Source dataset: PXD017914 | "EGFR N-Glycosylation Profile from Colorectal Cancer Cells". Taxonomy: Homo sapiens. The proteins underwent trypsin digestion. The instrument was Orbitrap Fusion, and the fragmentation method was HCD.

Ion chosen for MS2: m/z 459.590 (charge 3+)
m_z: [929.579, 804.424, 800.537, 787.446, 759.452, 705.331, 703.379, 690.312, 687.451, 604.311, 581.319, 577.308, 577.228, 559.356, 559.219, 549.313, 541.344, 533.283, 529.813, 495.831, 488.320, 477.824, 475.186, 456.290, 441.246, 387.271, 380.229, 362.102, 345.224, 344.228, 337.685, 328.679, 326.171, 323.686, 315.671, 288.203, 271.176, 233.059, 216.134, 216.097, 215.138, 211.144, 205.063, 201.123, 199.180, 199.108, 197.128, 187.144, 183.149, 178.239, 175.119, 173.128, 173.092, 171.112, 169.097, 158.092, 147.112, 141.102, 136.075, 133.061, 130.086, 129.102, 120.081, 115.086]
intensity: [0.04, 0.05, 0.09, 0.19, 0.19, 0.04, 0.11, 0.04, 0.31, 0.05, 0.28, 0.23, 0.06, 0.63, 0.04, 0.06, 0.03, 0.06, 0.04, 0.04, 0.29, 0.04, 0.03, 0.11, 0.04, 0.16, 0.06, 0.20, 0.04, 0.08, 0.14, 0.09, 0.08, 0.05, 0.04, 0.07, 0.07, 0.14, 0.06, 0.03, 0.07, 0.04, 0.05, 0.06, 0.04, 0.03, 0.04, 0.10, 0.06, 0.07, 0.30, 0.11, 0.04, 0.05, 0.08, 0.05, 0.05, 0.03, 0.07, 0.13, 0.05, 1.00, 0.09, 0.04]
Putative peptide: SKCEEIKATVIR - high
Mods: none
Chemical formula: C58H105N17O19S
Calculated monoisotopic mass: 1375.7493 Da
Share of listed intensity explained: 43%
Residues whose order the peaks leave open: S1-K2
Fragment annotation: y1-17 = 158.092; y1 = 175.119; b2-17 = 199.108; b2 = 216.134; y2-17 = 271.176; y2 = 288.203; y6^2 = 344.228; internal CEE = 362.102; y3 = 387.271; y8-18^2 = 456.290; internal CEEI = 475.186; y4 = 488.320; y9^2 = 529.813; y5-18 = 541.344; b5-18 = 559.219; y5 = 559.356; b5 = 577.228; y10^2 = 581.319; y6 = 687.451; b6 = 690.312; y7 = 800.537; y8 = 929.579